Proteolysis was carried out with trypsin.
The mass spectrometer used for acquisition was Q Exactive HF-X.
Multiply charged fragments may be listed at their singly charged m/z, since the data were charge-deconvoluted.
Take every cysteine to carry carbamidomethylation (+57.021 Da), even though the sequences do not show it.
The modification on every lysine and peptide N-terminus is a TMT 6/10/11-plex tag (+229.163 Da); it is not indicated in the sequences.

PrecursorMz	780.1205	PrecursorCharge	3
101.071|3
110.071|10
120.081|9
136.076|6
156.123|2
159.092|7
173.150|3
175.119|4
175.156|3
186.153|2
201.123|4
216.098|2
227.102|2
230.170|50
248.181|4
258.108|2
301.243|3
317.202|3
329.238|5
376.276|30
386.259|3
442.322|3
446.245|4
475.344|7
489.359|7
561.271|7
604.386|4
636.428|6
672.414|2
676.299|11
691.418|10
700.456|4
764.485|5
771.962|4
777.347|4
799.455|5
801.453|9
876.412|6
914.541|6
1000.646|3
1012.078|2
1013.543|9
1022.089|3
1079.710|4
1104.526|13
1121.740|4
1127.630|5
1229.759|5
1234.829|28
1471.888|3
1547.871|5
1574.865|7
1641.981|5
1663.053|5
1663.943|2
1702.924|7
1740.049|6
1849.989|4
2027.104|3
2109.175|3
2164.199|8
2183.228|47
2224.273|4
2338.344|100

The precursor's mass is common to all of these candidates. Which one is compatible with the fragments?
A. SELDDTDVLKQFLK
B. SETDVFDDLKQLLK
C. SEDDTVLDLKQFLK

(C)
The number of matched b and y ions is 12 for A, 5 for B and 17 for C.

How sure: 99%
What each peak is:
- immonium Q, 101.07
- immonium F, 120.08
- cleaved tag, 230.17
- b1, 317.20
- y1, 376.28
- b2, 446.25
- y2, 489.36
- b3, 561.27
- y3, 636.43
- b4, 676.30
- y4, 764.49
- b5, 777.35
- b6, 876.41
- b8, 1104.53
- y5, 1121.74
- y6, 1234.83
- b10, 1574.87
- y10, 1663.05
- b11, 1702.92
- b12, 1849.99
- p, 2338.34